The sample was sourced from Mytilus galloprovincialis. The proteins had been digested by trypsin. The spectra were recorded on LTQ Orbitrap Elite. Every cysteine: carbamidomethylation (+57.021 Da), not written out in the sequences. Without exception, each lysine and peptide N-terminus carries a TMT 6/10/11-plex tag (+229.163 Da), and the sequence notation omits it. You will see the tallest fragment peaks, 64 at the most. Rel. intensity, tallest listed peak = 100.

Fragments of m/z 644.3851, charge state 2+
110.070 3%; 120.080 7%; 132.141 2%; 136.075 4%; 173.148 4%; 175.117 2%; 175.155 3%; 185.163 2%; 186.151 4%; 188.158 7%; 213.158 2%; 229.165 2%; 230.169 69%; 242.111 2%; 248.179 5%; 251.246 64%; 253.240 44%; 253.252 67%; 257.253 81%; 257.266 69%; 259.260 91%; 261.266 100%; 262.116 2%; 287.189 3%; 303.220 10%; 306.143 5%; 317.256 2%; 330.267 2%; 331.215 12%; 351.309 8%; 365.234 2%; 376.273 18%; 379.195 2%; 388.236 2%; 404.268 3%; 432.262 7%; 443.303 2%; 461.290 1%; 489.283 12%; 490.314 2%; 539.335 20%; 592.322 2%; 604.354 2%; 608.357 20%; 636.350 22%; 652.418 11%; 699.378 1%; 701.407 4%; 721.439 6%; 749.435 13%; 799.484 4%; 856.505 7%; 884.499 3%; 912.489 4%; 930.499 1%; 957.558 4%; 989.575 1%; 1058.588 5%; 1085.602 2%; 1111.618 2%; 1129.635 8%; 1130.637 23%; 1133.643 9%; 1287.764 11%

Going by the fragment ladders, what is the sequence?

Precursor m/z 644.3851 at 2+ works out to 1286.756 Da neutral mass.

We read the y series from the C-terminus, starting from water plus a proton (19.018):
y1 376.273: +357.255 = K(+229.16)
y2 539.335: +163.062 = Y
y3 652.418: +113.083 = L/I
y4 799.484: +147.066 = F
y5 856.505: +57.021 = G
y6 957.558: +101.053 = T
Subtracting the last y ion from MH+: 330.20 = T with the terminal +229.16

Reading from the N-terminal end, the b series starts at a proton (1.007):
b1 331.215: +330.208 = T with the terminal +229.16
b2 432.262: +101.047 = T
b3 489.283: +57.021 = G
b4 636.350: +147.067 = F
b5 749.435: +113.085 = L/I
b6 912.489: +163.054 = Y
What is left from the last b ion to MH+ less water: 357.26 = K(+229.16)

The spectrum is assigned to TTGFLYK, calculated mass 1286.764 Da. The ladders do not distinguish L from I.

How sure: high
Annotation:
m/z 120.08: immonium F
m/z 136.08: immonium Y
m/z 230.17: intact tag
m/z 303.22: a1+
m/z 331.22: b1+
m/z 376.27: y1+
m/z 404.27: a2+
m/z 432.26: b2+
m/z 461.29: a3+
m/z 489.28: b3+
m/z 539.34: y2+
m/z 608.36: a4+
m/z 636.35: b4+
m/z 652.42: y3+
m/z 721.44: a5+
m/z 749.44: b5+
m/z 799.48: y4+
m/z 856.51: y5+
m/z 884.50: a6+
m/z 912.49: b6+
m/z 957.56: y6+
m/z 1287.76: prec+